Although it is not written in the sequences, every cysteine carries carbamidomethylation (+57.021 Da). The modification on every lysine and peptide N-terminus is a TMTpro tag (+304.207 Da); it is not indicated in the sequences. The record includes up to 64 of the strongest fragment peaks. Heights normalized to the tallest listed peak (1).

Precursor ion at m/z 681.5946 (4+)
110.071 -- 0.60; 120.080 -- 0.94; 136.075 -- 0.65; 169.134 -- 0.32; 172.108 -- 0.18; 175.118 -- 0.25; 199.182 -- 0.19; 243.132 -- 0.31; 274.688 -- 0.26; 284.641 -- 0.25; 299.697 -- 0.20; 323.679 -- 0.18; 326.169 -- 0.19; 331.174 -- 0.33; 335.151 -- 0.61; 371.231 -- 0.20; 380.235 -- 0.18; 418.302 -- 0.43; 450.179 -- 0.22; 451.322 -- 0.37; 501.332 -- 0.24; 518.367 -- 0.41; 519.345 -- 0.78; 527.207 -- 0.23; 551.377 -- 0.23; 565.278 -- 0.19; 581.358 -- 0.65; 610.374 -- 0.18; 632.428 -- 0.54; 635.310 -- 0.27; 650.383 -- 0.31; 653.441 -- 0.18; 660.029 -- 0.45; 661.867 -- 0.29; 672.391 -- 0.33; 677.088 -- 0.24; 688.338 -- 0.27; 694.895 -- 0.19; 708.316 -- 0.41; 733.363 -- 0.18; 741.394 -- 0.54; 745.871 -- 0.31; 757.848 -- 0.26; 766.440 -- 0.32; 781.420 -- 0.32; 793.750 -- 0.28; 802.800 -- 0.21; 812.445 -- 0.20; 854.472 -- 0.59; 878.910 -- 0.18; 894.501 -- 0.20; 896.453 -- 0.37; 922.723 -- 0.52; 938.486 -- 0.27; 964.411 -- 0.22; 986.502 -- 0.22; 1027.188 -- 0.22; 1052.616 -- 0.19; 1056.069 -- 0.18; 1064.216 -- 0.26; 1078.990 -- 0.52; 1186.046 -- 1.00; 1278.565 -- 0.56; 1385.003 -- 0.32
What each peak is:
175.118,y1 +R
335.151,y2 +C
450.179,y3 +D
1278.565,y10
708.316,y11++ +H
757.848,y12++ +V
878.910,y14++ +EI
418.302,b1 +L
581.358,b2 +Y
741.394,b3 +C
854.472,b4 +L
677.088,precursor-H2O++++
110.071,imm H
120.080,imm F
136.075,imm Y
Candidate: LYCLIEIVHSDLFTQHDCR
Match confidence: firm, 99%
Mods: only the fixed ones
Theoretical neutral mass: 2722.3532 Da
Mass error: -1.4 ppm
Bonds covered: 11 of 18
Source protein: Dedicator of cytokinesis protein 1 (DOCK1, Q14185)
Location: 838-856
Order not shown by the fragments: E6-I7, S10-H16

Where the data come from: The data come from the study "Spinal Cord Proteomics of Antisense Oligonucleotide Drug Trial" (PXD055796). The sample was obtained from Homo sapiens. Sample details: run type: fraction series; material: spinal cord tissue; extract: high-pH reversed-phase peptide fraction; fraction: 24. Peptides were generated by digestion with trypsin. Instrument and fragmentation method: Orbitrap Astral, HCD.